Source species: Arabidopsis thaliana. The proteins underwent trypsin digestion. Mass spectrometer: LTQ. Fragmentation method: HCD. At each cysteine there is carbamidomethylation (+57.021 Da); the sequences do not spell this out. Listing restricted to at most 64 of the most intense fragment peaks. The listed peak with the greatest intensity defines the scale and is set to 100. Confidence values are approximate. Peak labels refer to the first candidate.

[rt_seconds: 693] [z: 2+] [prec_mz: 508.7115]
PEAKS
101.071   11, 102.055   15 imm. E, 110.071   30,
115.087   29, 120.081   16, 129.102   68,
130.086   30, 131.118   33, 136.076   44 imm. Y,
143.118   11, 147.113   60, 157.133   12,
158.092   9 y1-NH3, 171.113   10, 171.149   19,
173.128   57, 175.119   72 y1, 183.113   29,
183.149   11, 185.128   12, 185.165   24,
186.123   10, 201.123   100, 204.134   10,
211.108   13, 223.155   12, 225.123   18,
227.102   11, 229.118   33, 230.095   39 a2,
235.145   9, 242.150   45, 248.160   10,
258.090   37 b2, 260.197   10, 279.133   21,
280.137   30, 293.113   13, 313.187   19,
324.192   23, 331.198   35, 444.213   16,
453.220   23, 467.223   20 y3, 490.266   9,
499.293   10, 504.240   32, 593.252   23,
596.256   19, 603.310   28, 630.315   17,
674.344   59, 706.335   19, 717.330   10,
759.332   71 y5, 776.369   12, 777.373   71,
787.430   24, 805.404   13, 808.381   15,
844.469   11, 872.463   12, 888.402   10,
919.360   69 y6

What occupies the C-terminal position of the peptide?
Arginine, R.

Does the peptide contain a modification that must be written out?
Nope.

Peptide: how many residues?
7 residues.

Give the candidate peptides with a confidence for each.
{"PCYEYER": 0.98}

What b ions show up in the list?
b2.